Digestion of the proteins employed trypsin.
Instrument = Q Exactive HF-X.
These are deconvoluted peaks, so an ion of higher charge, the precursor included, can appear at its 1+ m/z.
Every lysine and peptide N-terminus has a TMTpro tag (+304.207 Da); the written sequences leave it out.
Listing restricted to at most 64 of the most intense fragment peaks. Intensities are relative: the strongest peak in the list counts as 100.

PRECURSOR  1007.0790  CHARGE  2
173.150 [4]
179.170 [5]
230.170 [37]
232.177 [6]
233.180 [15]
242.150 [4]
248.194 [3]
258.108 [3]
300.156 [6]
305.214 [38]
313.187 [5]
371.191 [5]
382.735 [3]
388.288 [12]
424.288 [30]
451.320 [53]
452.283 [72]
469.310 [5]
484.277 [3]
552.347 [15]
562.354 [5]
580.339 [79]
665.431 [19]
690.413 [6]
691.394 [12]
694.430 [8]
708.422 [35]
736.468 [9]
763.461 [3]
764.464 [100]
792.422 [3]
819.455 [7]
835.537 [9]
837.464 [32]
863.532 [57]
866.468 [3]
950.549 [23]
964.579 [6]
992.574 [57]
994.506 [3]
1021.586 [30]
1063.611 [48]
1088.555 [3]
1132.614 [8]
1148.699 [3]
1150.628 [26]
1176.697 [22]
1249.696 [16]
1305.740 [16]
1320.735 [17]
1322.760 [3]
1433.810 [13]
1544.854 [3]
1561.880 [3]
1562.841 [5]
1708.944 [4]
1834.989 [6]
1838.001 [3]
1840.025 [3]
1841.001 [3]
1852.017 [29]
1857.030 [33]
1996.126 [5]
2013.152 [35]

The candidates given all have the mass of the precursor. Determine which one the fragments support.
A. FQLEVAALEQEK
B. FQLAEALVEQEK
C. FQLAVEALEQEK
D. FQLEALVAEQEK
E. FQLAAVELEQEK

C - FQLAVEALEQEK. Matched b and y ions stand at 15 for A, 13 for B, 19 for C, 11 for D and 15 for E.

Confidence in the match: almost certain, 99%
Ions assigned: 242.15 internal QL | 258.11 internal EQ | 300.16 internal AVE | 305.21 intact tag | 313.19 internal QLA | 371.19 internal LEQ | 424.29 a1 | 451.32 y1 | 452.28 b1 | 552.35 a2 | 562.35 y2-H2O | 580.34 b2 | 665.43 a3 | 690.41 y3-H2O | 691.39 y3-NH3 | 708.42 y3 | 736.47 a4 | 764.46 b4 | 819.46 y4-H2O | 835.54 a5 | 837.46 y4 | 863.53 b5 | 950.55 y5 | 964.58 a6 | 992.57 b6 | 1021.59 y6 | 1063.61 b7 | 1132.61 y7-H2O | 1148.70 a8 | 1150.63 y7 | 1176.70 b8 | 1249.70 y8 | 1305.74 b9 | 1320.74 y9 | 1433.81 b10 | 1561.88 y11 | 1562.84 b11 | 2013.15 parent